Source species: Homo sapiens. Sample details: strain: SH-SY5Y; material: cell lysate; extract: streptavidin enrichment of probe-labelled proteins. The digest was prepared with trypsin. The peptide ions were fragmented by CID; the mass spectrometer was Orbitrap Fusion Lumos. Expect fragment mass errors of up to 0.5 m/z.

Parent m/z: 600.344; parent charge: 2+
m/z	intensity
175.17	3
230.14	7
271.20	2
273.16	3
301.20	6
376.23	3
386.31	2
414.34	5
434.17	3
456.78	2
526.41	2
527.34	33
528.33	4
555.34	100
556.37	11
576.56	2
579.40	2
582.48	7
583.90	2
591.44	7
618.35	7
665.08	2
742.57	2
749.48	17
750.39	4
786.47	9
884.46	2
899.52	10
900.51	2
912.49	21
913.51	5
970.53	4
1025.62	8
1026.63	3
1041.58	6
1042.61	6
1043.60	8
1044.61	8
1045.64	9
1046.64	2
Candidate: [TMT6plex]-ALGFMYIR - secure, 99%
Molecular formula: C54[13C]4H91N12[15N]O12S | Monoisotopic mass: 1198.6735 Da | Share of listed intensity explained: 35% | Cleavages seen: 6 of 7 | From protein: Pre-mRNA-splicing factor 38B (PRPF38B, Q5VTL8) | Location: 159-166 | Organism: Homo sapiens
Interpreted peaks: 175.17 y1 | 271.20 y2-NH3 | 273.16 a1 | 301.20 b1 | 386.31 a2 | 414.34 b2 | 582.48 y4 | 591.44 precursor-H2O++ | 618.35 b4 | 749.48 b5 | 750.39 b5 13C | 786.47 y6 | 899.52 y7 | 900.51 y7 13C | 912.49 b6 | 913.51 b6 13C | 1025.62 b7 | 1026.63 b7 13C